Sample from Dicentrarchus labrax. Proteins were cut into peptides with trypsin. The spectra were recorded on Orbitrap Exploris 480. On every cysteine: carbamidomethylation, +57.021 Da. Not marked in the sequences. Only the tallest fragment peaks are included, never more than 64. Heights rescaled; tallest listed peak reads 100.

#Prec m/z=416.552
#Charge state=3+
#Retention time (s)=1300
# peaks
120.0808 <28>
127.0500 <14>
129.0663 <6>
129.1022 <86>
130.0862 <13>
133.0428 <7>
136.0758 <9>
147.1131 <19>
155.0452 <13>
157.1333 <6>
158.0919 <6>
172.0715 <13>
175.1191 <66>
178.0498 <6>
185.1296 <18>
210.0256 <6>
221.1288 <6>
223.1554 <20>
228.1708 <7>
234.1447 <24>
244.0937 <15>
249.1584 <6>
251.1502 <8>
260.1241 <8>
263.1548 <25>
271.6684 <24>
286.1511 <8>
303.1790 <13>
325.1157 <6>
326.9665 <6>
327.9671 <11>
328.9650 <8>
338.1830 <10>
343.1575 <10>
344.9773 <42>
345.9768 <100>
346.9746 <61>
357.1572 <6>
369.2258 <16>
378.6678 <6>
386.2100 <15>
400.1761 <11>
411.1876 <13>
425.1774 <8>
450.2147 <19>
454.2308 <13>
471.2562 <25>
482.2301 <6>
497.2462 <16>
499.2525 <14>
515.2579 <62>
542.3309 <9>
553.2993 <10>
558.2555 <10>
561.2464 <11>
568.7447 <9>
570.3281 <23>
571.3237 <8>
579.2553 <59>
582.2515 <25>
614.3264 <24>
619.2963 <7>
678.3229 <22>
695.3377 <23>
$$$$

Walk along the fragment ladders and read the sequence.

For the precursor at m/z 416.552 in charge state 3+, the neutral mass is 1246.634 Da.

Stepping through the y ions from the C-terminus, beginning from water plus a proton (19.018):
y1 175.1191: +156.1013 = R
y2 303.1790: +128.0599 = Q
y3 450.2147: +147.0357 = M(+15.99)
y4 579.2553: +129.0406 = E
y5 678.3229: +99.0676 = V
From the last y ion to the intact peptide (MH+): 569.32 = residues not identified by this step

b fragments, read from the N-terminus, starting with one proton (1.007):
b2 228.1708: +227.1635 = possibly K + V
b4 471.2562: +243.0854 = possibly D + Q, or E + N, or G + W
b5 570.3281: +99.0719 = V

These singly charged ions give only part of the sequence: <gap 227.1635><gap 243.0854>VVEM[Oxidation]QR.

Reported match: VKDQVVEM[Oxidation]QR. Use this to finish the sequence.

VK accounts for the 227.1635 gap (calc. 227.163).
DQ accounts for the 243.0854 gap (calc. 243.086).
Whole peptide: calculated 1246.634 Da, measured 1246.634.

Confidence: near certain, 98%
Identified fragments: [(158.0919, "y1-NH3+"), (175.1191, "y1+"), (228.1708, "b2+"), (286.1511, "y2-NH3+"), (303.1790, "y2+"), (450.2147, "y3+"), (454.2308, "b4-NH3+"), (471.2562, "b4+"), (515.2579, "y4-CH4SO+"), (542.3309, "a5+"), (553.2993, "b5-NH3+"), (561.2464, "y4-H2O+"), (570.3281, "b5+"), (579.2553, "y4+"), (614.3264, "y5-CH4SO+"), (678.3229, "y5+")]